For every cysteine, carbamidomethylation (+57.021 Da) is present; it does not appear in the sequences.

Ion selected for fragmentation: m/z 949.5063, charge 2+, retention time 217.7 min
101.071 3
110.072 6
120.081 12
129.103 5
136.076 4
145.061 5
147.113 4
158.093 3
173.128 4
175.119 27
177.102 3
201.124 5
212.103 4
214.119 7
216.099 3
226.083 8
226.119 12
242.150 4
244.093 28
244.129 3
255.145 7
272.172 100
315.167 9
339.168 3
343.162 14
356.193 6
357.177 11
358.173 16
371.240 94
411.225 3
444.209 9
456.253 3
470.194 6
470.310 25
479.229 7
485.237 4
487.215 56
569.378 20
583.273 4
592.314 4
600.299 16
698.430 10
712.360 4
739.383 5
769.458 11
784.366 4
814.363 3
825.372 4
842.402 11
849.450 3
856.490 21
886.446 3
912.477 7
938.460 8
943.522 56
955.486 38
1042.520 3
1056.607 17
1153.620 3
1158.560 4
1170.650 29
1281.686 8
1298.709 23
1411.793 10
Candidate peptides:
1. [Carbamyl]-TVNELQNLSSAEVVVPR (high, 99%)
Modified residues: carbamylation on the N-terminus; Molecular formula: C80H136N24O29; Precursor mass error: +4.0 ppm; Bonds covered: 15 of 16; Source protein: Insulin-like growth factor 2 mRNA-binding protein 3 (IGF2BP3, O00425); Measured neutral mass: 1896.998 Da; Residues whose order the peaks leave open: A11-E12
Peak identities:
mz,ion
101.07,imm. Q
145.06,b1
158.09,y1-NH3
173.13,LS-CO internal
175.12,y1
201.12,LS internal
214.12,VN internal
216.10,NE-CO internal
226.08,NE-H2O internal
226.12,b2-H2O
242.15,LQ internal
244.09,NE internal
244.13,b2
255.15,y2-NH3
272.17,y2
315.17,NLS internal
339.17,NEL-H2O internal
343.16,VNE internal
356.19,LQN internal
357.18,NEL internal
358.17,b3
371.24,y3
470.19,b4-NH3
470.31,y4
485.24,NELQ internal
487.22,b4
569.38,y5
583.27,b5-NH3
600.30,b5
769.46,y7
825.37,b7-NH3
842.40,b7
856.49,y8
938.46,b8-NH3
943.52,y9
955.49,b8
1042.52,b9
1056.61,y10
1153.62,y11-NH3
1170.65,y11
1281.69,y12-NH3
1298.71,y12
1411.79,y13

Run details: The sample was obtained from Homo sapiens. Peptides were generated by digestion with trypsin. Method used for fragmentation: HCD.